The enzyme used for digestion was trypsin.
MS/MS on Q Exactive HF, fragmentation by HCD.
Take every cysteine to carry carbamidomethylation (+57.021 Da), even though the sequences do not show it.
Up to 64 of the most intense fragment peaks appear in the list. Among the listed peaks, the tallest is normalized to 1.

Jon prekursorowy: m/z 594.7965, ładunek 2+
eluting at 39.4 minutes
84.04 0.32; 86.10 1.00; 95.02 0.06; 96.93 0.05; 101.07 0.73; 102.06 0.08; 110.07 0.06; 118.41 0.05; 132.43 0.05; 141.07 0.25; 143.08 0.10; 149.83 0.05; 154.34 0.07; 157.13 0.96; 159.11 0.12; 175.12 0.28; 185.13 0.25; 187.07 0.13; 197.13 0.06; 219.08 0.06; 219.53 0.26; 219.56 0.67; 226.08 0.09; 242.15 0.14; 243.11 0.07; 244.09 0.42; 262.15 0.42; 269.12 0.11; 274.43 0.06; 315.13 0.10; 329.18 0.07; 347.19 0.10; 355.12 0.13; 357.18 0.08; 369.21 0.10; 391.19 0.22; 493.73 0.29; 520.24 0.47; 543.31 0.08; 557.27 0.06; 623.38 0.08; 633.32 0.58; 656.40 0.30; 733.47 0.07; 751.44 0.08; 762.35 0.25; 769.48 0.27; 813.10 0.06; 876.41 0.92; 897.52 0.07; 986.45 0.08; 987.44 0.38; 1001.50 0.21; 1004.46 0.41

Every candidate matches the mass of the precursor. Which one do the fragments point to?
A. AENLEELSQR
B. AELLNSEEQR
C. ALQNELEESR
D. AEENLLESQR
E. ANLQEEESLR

Select C (ALQNELEESR).

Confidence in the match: near certain
Fragment assignments: 175.12 = y1; 262.15 = y2; 391.19 = y3; 520.24 = y4; 633.32 = y5; 762.35 = y6; 876.41 = y7; 1004.46 = y8; 185.13 = b2; 986.45 = y8-H2O; 987.44 = y8-NH3; 493.73 = y8-H2O 2+; 157.13 = a2; 226.08 = internal NE-H2O; 242.15 = internal LQ; 243.11 = internal QN; 244.09 = internal NE; 357.18 = internal NEL; 84.04 = imm. E-H2O; 86.10 = imm. L/I; 101.07 = imm. Q; 102.06 = imm. E